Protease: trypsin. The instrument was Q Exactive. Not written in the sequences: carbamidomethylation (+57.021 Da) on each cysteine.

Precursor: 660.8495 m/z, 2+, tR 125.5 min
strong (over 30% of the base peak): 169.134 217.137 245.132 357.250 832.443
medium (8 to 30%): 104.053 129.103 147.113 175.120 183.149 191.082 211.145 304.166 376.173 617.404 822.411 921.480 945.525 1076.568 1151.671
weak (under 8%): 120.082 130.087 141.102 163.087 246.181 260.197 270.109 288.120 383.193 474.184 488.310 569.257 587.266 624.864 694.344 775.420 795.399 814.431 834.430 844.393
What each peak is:
147.113 → y_1 +K
246.181 → y_2 +V
488.310 → y_4 +EI
775.420 → y_7 +TAD
832.443 → y_8 +G
945.525 → y_9 +I
1076.568 → y_10 +M
245.132 → b_2 +LM
376.173 → b_3 +M
129.103 → y_1-H2O
130.087 → y_1-NH3
814.431 → y_8-H2O
217.137 → a_2
270.109 → int(TAD-H2O)
288.120 → int(TAD)
104.053 → imm(M)
Proposed peptide: LMMIGTADEIVK [99%]
Mods: none | Calculated mass: 1319.6829 Da | Precursor mass error: +1.2 ppm | Explained intensity: 47% | Bonds covered: 7 of 11 | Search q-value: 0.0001 | Measured neutral mass: 1319.684 Da | Stretches of unproven order: L1-M2, T6-D8, E9-I10